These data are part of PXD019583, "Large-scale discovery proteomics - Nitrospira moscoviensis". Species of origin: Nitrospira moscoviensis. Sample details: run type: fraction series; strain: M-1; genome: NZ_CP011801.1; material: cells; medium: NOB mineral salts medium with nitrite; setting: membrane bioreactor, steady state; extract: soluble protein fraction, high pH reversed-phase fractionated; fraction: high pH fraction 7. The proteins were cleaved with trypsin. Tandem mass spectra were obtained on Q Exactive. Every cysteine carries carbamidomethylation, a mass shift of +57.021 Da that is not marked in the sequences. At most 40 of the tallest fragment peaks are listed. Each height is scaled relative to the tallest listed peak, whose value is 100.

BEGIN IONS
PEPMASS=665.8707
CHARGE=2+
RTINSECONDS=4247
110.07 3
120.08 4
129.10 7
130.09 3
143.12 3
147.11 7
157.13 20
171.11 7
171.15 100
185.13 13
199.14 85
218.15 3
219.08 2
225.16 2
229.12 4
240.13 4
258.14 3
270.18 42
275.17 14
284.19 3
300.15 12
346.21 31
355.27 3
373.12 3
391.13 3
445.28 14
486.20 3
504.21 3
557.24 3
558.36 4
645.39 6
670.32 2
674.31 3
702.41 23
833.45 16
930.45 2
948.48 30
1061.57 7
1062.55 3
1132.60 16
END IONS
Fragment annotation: 147.11 y1 +K, 218.15 y2 +A, 275.17 y3 +G, 346.21 y4 +A, 445.28 y5 +V, 558.36 y6 +L, 645.39 y7 +S, 702.41 y8 +G, 833.45 y9 +M, 948.48 y10 +D, 1061.57 y11 +L, 1132.60 y12 +A, 199.14 b2 +VV, 270.18 b3 +A, 129.10 y1-H2O, 130.09 y1-NH3, 258.14 y3-NH3, 171.15 a2, 143.12 VA-CO internal, 157.13 AL-CO internal, 171.11 VA internal, 185.13 AL internal, 229.12 LD internal, 284.19 VAL internal, 300.15 ALD internal, 391.13 DMGS internal
Assignment: VVALDMGSLVAGAK
Confidence: 0.99
Alternatives: -
Mass error: -4.3 ppm
Matched intensity: 92%
Bonds covered: 12 of 13
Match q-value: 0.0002
From protein: Chaperone protein ClpB (clpB, A0A0K2GCG7)
Species: Nitrospira moscoviensis
Measured neutral mass: 1329.727 Da
Order taken from the database: none